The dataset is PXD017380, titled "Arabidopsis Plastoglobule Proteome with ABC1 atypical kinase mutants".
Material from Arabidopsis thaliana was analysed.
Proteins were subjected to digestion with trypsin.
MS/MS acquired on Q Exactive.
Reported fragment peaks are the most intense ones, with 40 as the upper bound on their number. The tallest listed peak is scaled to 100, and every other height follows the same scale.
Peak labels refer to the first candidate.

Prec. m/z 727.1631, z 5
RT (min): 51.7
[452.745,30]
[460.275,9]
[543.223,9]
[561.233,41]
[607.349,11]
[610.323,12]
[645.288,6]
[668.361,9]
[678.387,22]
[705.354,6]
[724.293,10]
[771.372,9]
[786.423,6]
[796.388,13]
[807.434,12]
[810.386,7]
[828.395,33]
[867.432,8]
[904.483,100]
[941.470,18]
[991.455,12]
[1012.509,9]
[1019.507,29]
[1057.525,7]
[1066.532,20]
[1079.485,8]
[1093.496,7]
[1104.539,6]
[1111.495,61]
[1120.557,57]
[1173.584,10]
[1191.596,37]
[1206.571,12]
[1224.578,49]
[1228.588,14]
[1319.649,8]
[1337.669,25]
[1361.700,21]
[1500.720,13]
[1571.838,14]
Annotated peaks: y8++ at 452.745, y4 at 460.275, int(PGGSFD) at 561.233, y5 at 607.349, b7 at 610.323, int(PEAFAE) at 645.288, y6 at 678.387, y15++ at 786.423, b9 at 796.388, y7 at 807.434, b10 at 867.432, y8 at 904.483, y9 at 1019.507, y21-H2O++ at 1057.525, y21++ at 1066.532, b12-H2O at 1093.496, b12 at 1111.495, y10 at 1120.557, y11-H2O at 1173.584, y11 at 1191.596, b13-H2O at 1206.571, b13 at 1224.578, b14-H2O at 1319.649, b14 at 1337.669, y13 at 1361.700, b15 at 1500.720, y15 at 1571.838
Best match: VAGDGPLGEAEDLLYPGGSFDPLGLATDPEAFAELK 0.90
Modifications: none; Formula: C164H247N37O56; Mass error: +4.8 ppm; Intensity explained: 81%; Backbone bonds with an ion: 17 of 35; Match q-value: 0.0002